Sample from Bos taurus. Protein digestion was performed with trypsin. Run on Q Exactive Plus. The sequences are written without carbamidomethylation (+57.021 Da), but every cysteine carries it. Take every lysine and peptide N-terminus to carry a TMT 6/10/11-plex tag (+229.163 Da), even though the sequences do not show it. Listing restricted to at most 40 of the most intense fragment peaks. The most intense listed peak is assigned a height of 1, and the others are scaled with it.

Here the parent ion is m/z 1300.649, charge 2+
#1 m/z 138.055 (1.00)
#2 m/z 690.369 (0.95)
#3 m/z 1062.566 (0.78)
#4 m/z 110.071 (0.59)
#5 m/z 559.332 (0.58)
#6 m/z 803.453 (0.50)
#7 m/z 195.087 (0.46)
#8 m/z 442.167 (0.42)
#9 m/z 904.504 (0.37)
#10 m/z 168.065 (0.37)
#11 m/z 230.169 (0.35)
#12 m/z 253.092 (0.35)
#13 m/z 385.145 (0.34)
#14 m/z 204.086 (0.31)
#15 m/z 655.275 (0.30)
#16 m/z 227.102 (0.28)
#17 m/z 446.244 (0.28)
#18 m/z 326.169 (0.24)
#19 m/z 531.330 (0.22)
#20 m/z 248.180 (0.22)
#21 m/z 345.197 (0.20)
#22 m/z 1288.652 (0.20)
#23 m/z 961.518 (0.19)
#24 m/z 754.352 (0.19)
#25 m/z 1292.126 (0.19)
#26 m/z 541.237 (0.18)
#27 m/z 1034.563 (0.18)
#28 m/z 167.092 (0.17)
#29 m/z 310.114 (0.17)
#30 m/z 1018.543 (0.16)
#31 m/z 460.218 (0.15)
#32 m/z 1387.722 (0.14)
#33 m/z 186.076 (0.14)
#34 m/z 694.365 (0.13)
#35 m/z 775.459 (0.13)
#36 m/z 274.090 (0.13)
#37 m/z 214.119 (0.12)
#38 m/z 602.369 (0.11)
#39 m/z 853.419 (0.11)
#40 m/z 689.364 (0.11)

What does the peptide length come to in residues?
22 residues long.

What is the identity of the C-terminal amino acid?
The residue is asparagine (N).

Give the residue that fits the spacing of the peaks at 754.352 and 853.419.
The gap equals 99.067 and corresponds to valine (V), which has a residue mass of 99.068.

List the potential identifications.
DTLMITGTPEVTCVVVNVGHDN (0.99)

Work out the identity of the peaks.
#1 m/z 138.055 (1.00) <?>
#2 m/z 690.369 (0.95) <b_4>
#3 m/z 1062.566 (0.78) <b_8>
#4 m/z 110.071 (0.59) <imm H>
#5 m/z 559.332 (0.58) <b_3>
#6 m/z 803.453 (0.50) <b_5>
#7 m/z 195.087 (0.46) <internal GH>
#8 m/z 442.167 (0.42) <y_4>
#9 m/z 904.504 (0.37) <b_6>
#10 m/z 168.065 (0.37) <?>
#11 m/z 230.169 (0.35) <tag ion>
#12 m/z 253.092 (0.35) <internal HD>
#13 m/z 385.145 (0.34) <y_3>
#14 m/z 204.086 (0.31) <?>
#15 m/z 655.275 (0.30) <y_6>
#16 m/z 227.102 (0.28) <internal PE>
#17 m/z 446.244 (0.28) <b_2>
#18 m/z 326.169 (0.24) <internal PEV>
#19 m/z 531.330 (0.22) <a_3>
#20 m/z 248.180 (0.22) <?>
#21 m/z 345.197 (0.20) <b_1>
#22 m/z 1288.652 (0.20) <b_10>
#23 m/z 961.518 (0.19) <b_7>
#24 m/z 754.352 (0.19) <y_7>
#25 m/z 1292.126 (0.19) <parent-17^2+>
#26 m/z 541.237 (0.18) <y_5>
#27 m/z 1034.563 (0.18) <?>
#28 m/z 167.092 (0.17) <internal GH-28>
#29 m/z 310.114 (0.17) <internal GHD>
#30 m/z 1018.543 (0.16) <?>
#31 m/z 460.218 (0.15) <internal VTCV>
#32 m/z 1387.722 (0.14) <b_11>
#33 m/z 186.076 (0.14) <?>
#34 m/z 694.365 (0.13) <?>
#35 m/z 775.459 (0.13) <a_5>
#36 m/z 274.090 (0.13) <?>
#37 m/z 214.119 (0.12) <internal VN>
#38 m/z 602.369 (0.11) <?>
#39 m/z 853.419 (0.11) <y_8>
#40 m/z 689.364 (0.11) <?>

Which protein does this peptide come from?
Ig-like domain-containing protein (A0AAA9T0J6), residues 94 to 115 (other genes whose proteins hold it: 1).